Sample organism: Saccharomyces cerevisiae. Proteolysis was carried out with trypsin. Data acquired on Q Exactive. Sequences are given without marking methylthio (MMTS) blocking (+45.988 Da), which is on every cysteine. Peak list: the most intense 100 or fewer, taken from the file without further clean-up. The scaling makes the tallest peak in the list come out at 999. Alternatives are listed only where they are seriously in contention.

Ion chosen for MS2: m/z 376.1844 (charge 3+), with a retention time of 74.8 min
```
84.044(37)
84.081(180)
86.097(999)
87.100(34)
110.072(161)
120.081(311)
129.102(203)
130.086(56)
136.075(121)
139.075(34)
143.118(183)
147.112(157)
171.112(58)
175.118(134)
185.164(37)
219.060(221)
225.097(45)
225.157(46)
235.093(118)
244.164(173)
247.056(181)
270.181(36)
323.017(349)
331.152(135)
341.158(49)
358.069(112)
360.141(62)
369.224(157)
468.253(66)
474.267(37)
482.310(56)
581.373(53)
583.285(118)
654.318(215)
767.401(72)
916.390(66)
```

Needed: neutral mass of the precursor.
1125.531 Da, from (m/z − 1.00728) × 3.

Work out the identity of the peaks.
147.11 y1 +K | 244.16 y2 +P | 468.25 y4 +SH | 583.29 y5 +D | 654.32 y6 +A | 767.40 y7 +L | 916.39 y8 +C | 360.14 b3 +IPC | 129.10 y1-H2O | 130.09 y1-NH3 | 219.06 PC-CO internal | 225.10 SH internal | 247.06 PC internal | 84.08 imm. K-NH3 | 86.10 imm. L/I | 110.07 imm. H | 87.10 imm. L/I isotope

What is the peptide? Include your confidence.
IPCLADSHPK
Estimated confidence: high, 99%
Lower-ranked matches: none